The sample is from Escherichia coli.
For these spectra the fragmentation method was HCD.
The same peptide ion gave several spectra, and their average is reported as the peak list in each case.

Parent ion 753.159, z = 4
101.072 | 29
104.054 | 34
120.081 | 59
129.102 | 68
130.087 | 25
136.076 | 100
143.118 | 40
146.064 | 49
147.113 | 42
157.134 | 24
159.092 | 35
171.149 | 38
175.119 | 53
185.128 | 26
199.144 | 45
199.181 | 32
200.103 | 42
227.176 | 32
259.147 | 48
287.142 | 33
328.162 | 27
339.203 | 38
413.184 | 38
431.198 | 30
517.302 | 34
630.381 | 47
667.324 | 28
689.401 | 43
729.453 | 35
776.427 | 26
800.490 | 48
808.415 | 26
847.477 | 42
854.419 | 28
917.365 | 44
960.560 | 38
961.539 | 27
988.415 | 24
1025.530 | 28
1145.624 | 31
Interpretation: VVILGSGVVGVASAWYLNQAGHEVTVIDR
Estimated probability: 60%
Close rivals: none found
What each peak is:
imm. Q 101.072
imm. Y 136.076
imm. W 159.092
a2 171.149
y1 175.119
b2 199.144
y9 1025.530
b23-H2O++ 1145.624